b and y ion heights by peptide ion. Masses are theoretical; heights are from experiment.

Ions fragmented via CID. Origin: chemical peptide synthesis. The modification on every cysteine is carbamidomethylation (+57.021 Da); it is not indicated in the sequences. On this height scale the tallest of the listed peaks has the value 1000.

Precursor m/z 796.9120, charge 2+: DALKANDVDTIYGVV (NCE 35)
(1376.669, 70) "b13",
(1319.648, 110) "b12",
(1165.573, 30) "y11",
(1156.584, 290) "b11",
(1094.536, 20) "y10",
(1043.500, 60) "b10",
(980.494, 20) "y9",
(942.453, 100) "b9",
(865.467, 20) "y8",
(827.426, 190) "b8",
(766.398, 120) "y7",
(739.398, 520) "y14^2",
(738.372, 1000) "b14^2",
(728.357, 70) "b7",
(703.880, 30) "y13^2",
(688.838, 620) "b13^2",
(660.328, 70) "b12^2",
(651.371, 120) "y6",
(647.338, 10) "y12^2",
(613.330, 50) "b6",
(578.796, 100) "b11^2",
(550.324, 50) "y5",
(522.254, 20) "b10^2",
(499.287, 30) "b5",
(437.239, 100) "y4",
(428.250, 30) "b4",
(300.155, 20) "b3",
(274.176, 20) "y3"

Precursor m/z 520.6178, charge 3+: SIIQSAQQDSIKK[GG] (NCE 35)
(704.394, 10) "y5",
(680.365, 1000) "y11^2",
(623.823, 70) "y10^2",
(589.367, 20) "y4",
(559.794, 80) "y9^2",
(502.335, 60) "y3",
(442.266, 20) "b4",
(416.730, 10) "y6^2",
(314.207, 20) "b3",
(201.123, 60) "b2"

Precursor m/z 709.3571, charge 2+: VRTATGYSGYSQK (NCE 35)
(1271.601, 627) "b12",
(1162.537, 271) "y11",
(1143.543, 542) "b11",
(1061.490, 68) "y10",
(1056.511, 1000) "b10",
(990.453, 153) "y9",
(893.448, 424) "b9",
(889.405, 237) "y8",
(836.426, 322) "b8",
(832.384, 68) "y7",
(749.394, 475) "b7",
(669.320, 322) "y6",
(659.823, 68) "y12^2",
(636.304, 68) "b12^2",
(586.331, 102) "b6",
(582.288, 186) "y5",
(581.772, 34) "y11^2",
(572.275, 102) "b11^2",
(529.309, 136) "b5",
(525.267, 102) "y4",
(428.262, 85) "b4",
(362.203, 305) "y3",
(357.224, 34) "b3",
(275.171, 51) "y2",
(256.177, 51) "b2"

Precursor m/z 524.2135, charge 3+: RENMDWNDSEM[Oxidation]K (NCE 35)
(1040.399, 23) "y8",
(946.384, 23) "b7",
(925.372, 151) "y7",
(832.341, 326) "b6",
(739.293, 674) "y6",
(712.764, 267) "b11^2",
(707.766, 23) "y11^2",
(646.261, 849) "b5",
(643.245, 23) "y10^2",
(639.246, 116) "b10^2",
(625.250, 1000) "y5",
(586.223, 47) "y9^2",
(574.725, 151) "b9^2",
(531.234, 314) "b4",
(510.223, 593) "y4",
(473.695, 512) "b7^2",
(463.190, 465) "y7^2",
(423.191, 116) "y3",
(416.674, 477) "b6^2",
(400.194, 256) "b3",
(370.150, 209) "y6^2",
(323.634, 140) "b5^2",
(313.129, 58) "y5^2",
(294.148, 128) "y2",
(286.151, 70) "b2",
(266.121, 12) "b4^2",
(255.615, 23) "y4^2",
(212.099, 12) "y3^2"

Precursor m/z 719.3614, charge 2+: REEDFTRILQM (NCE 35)
(1281.614, 60) "y10",
(1152.572, 50) "y9",
(1023.529, 130) "y8",
(908.502, 990) "y7",
(778.337, 50) "b6",
(761.434, 50) "y6",
(677.289, 70) "b5",
(660.386, 30) "y5",
(644.836, 230) "b10^2",
(580.807, 120) "b9^2",
(530.221, 1000) "b4",
(524.265, 40) "b8^2",
(512.268, 20) "y8^2",
(467.723, 180) "b7^2",
(454.755, 20) "y7^2",
(415.194, 120) "b3",
(389.672, 20) "b6^2",
(286.151, 40) "b2",
(278.117, 20) "y2"

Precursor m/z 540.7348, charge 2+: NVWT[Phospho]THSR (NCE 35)
(906.351, 60) "b7",
(867.351, 1000) "y6",
(819.319, 110) "b6",
(682.260, 160) "b5",
(681.272, 300) "y5",
(581.212, 30) "b4",
(500.258, 380) "y4",
(483.713, 310) "y7^2",
(453.679, 50) "b7^2",
(434.179, 650) "y6^2",
(410.163, 110) "b6^2",
(400.198, 300) "b3",
(399.210, 310) "y3",
(262.151, 190) "y2",
(250.632, 30) "y4^2",
(214.119, 330) "b2",
(175.119, 130) "y1"

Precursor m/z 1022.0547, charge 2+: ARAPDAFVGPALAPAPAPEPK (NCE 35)
(1815.964, 20) "y19",
(1799.944, 440) "b19",
(1744.927, 40) "y18",
(1647.874, 20) "y17",
(1573.849, 740) "b17",
(1532.847, 460) "y16",
(1502.811, 50) "b16",
(1461.810, 60) "y15",
(1405.759, 1000) "b15",
(1334.722, 50) "b14",
(1314.742, 130) "y14",
(1237.669, 1000) "b13",
(1215.673, 410) "y13",
(1166.632, 370) "b12",
(1158.652, 130) "y12",
(1061.599, 20) "y11",
(1053.548, 120) "b11",
(990.562, 160) "y10",
(986.536, 20) "y20^2",
(982.510, 40) "b10",
(900.476, 130) "b19^2",
(885.458, 160) "b9",
(877.478, 330) "y9",
(835.954, 10) "b18^2",
(828.436, 360) "b8",
(824.441, 20) "y17^2",
(806.441, 760) "y8",
(787.428, 20) "b17^2",
(766.927, 10) "y16^2",
(731.409, 20) "y15^2",
(729.368, 140) "b7",
(709.388, 50) "y7",
(703.383, 10) "b15^2",
(638.351, 670) "y6",
(619.338, 20) "b13^2",
(583.819, 10) "b12^2",
(582.299, 60) "b6",
(541.298, 40) "y5",
(511.262, 490) "b5",
(491.759, 10) "b10^2",
(470.261, 420) "y4",
(396.235, 30) "b4"